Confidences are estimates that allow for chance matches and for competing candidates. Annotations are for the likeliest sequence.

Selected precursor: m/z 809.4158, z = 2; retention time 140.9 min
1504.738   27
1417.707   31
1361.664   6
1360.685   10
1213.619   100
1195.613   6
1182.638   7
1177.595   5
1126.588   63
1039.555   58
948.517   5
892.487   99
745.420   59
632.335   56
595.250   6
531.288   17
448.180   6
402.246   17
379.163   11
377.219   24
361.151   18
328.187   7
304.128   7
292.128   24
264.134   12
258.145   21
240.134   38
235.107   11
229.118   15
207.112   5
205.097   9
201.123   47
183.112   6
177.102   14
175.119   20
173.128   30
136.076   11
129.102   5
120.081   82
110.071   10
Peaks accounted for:
- 175.12: y1 +R
- 402.25: y3 +NL
- 531.29: y4 +E
- 632.34: y5 +T
- 745.42: y6 +L
- 892.49: y7 +F
- 1039.56: y8 +F
- 1126.59: y9 +S
- 1213.62: y10 +S
- 1360.69: y11 +F
- 1417.71: y12 +G
- 1504.74: y13 +S
- 201.12: b2 +IS
- 258.15: b3 +G
- 1195.61: y10-18
- 183.11: b2-18
- 240.13: b3-18
- 173.13: a2
- 177.10: GF-28 internal
- 205.10: GF internal
- 207.11: FS-28 internal
- 235.11: FS internal
- 292.13: SGF internal
- 379.16: SGFS internal
- 120.08: immonium F
Peptide call: ISGFSSFFLTENLR (99%)
Formula: C75H112N18O22; Matched intensity: 86%; Backbone bonds with an ion: 12 of 13; Order taken from the database: N12-L13

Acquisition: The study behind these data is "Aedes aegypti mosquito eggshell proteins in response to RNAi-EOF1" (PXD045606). The sample originates from Aedes aegypti aegypti. Aedes aegypti females were injected with dsRNA against eggshell organizing factor 1 (EOF1) or a firefly luciferase control, then blood fed. Eggshells from mature follicles were isolated and their proteins compared by proteomics to find proteins changed by EOF1 knockdown. Recorded for this sample: material: eggshell from mature ovarian follicles; extract: 6 M guanidine hydrochloride extraction, gel band; time: 4 days after blood meal. Enzymatic digestion was performed using trypsin. Recorded on Q Exactive Plus.